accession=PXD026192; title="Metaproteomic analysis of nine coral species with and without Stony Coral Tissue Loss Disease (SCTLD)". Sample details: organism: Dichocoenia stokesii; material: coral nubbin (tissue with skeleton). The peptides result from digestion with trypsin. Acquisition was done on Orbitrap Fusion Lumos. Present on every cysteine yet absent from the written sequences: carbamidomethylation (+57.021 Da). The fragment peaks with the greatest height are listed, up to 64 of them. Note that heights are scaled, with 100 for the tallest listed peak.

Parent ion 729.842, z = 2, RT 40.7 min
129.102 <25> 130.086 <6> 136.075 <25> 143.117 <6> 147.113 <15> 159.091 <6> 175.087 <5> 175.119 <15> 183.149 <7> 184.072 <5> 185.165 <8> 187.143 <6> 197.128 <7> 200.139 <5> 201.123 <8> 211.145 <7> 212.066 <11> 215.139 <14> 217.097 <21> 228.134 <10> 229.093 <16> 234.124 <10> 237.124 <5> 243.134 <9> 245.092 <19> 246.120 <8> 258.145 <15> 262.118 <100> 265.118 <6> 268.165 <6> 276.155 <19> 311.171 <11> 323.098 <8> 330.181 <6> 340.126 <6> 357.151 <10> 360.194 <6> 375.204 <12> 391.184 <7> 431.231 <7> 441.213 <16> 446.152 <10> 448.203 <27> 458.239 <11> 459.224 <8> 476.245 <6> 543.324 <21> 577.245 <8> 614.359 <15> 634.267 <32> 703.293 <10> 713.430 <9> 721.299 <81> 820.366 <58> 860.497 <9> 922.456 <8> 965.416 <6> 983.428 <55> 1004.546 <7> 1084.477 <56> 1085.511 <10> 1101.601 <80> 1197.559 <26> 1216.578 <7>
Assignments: 129.102 is y1-H2O+; 130.086 is y1-NH3+; 136.075 is imm. Y; 147.113 is y1+; 187.143 is int(LT-CO); 197.128 is int(LT-H2O); 200.139 is int(NL-CO); 215.139 is int(LT); 228.134 is int(NL); 234.124 is a2+; 237.124 is int(TY-CO); 245.092 is b2-NH3+; 258.145 is y2-H2O+; 262.118 is b2+; 265.118 is int(TY); 276.155 is y2+; 375.204 is b3+; 391.184 is y3+; 448.203 is y4+; 458.239 is b4-H2O+; 459.224 is b4-NH3+; 476.245 is b4+; 577.245 is y5+; 634.267 is y6+; 703.293 is y7-H2O+; 721.299 is y7+; 820.366 is y8+; 965.416 is y9-H2O+; 983.428 is y9+; 1084.477 is y10+; 1197.559 is y11+
Peptide: FNLTYVSGEGDEK
Match probability: 0.99
Close rivals: none
Mods: none
Chemical formula: C64H95N15O24
Calculated mass: 1457.6674 Da
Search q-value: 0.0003
Residues the ladder does not order: F1-N2